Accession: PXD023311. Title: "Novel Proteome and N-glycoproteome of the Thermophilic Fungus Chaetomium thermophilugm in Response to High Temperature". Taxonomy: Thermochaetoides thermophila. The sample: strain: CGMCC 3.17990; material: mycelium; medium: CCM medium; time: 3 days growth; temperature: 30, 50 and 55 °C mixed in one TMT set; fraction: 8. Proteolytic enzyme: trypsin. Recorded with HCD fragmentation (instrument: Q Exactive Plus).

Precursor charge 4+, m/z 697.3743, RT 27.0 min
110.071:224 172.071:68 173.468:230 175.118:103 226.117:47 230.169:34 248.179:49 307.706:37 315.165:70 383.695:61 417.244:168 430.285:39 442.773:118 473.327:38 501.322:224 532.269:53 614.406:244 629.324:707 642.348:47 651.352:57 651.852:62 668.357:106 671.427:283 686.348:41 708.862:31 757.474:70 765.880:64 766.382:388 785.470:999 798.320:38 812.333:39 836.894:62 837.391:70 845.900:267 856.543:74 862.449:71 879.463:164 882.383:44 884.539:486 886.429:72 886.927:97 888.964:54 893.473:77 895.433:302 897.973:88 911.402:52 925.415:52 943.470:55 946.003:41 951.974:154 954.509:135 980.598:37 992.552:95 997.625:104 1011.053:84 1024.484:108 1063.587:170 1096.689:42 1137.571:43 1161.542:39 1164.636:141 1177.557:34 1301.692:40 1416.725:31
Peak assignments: y1 +R 175.118; y3 +LE 417.244; y4 +D 532.269; y5 +P 629.324; y5 2+ 315.165; y6 +H 766.382; y6 2+ 383.695; y7 +I 879.463; y8 +L 992.552; y9 +A 1063.587; y10 +T 1164.636; y11 +H 1301.692; y11 2+ 651.352; y12 +D 1416.725; y12 2+ 708.862; y13 2+ +N 765.880; y14 2+ +C(cam) 845.900; y15 2+ +V 895.433; y16 2+ +I 951.974; b2 +(tmt)-LS 430.285; b3 +A 501.322; b4 +L 614.406; b5 +G 671.427; b6 +N 785.470; b7 +V 884.539; b8 +I 997.625; b9 +V 1096.689; b14 2+ 862.449; b15 2+ +A 897.973; b16 2+ +L 954.509; b17 2+ +I 1011.053; y11-H2O 2+ 642.348; y14-H2O 2+ 836.894; y14-NH3 2+ 837.391; y15-H2O 2+ 886.429; y15-NH3 2+ 886.927; y16-NH3 2+ 943.470; b8-NH3 980.598; b15-H2O 2+ 888.964; b16-NH3 2+ 946.003; a3 473.327; a6 757.474; a7 856.543; internal GN 172.071; imm(H) 110.071; cleaved tag 230.169; y11 2+ isotope 651.852
Suggested sequence: (tmt)-LSALGNVIVC(cam)NDHTALIHPDLER 99%
Chemical formula: C118[13C]4H201N34[15N]O37S; Precursor mass error: -2.4 ppm; Explained intensity: 86%; Protein match: Eukaryotic translation initiation factor 6 (TIF6, G0S683); Neutral mass: 2785.468 Da; Order not fixed by the main ion series: L1-S2, L21-E22